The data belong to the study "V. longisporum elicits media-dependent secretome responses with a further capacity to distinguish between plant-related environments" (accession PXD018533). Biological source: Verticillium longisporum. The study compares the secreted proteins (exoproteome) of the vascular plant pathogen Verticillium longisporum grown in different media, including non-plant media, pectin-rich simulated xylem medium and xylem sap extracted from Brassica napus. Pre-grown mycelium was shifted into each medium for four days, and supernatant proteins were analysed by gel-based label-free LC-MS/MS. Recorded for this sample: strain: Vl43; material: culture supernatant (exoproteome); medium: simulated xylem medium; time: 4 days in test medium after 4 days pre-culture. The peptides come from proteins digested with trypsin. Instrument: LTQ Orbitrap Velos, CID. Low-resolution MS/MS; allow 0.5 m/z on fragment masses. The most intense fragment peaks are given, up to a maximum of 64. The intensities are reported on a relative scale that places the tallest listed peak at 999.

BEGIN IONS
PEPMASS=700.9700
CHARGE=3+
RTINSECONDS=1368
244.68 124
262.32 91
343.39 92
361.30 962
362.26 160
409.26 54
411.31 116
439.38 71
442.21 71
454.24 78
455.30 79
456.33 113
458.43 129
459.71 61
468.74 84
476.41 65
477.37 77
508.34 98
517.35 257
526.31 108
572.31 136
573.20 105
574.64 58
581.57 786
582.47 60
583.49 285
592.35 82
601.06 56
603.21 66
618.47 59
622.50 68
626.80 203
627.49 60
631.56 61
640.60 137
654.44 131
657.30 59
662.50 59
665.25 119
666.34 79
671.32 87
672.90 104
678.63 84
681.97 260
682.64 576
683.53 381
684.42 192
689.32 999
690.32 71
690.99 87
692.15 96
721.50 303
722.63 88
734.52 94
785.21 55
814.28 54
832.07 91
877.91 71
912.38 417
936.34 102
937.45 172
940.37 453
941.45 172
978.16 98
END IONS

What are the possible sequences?
DYC(cam)SHNYPQSQSTADLSK (confidence 99%)

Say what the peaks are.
{"y7 2+": 361.30, "a3": 411.31, "b3": 439.38, "y9 2+": 468.74, "b4-H2O": 508.34, "b4": 526.31, "y11 2+": 581.57, "b9 2+": 583.49, "b10 2+": 626.80, "b11-H2O 2+": 681.97, "b11 2+": 690.99, "y7": 721.50, "y7 iso1": 722.63, "b12 2+": 734.52, "b13 2+": 785.21, "y15 2+": 832.07, "b15 2+": 877.91, "y16 2+": 912.38, "b7": 940.37, "b7 iso1": 941.45, "b17 2+": 978.16}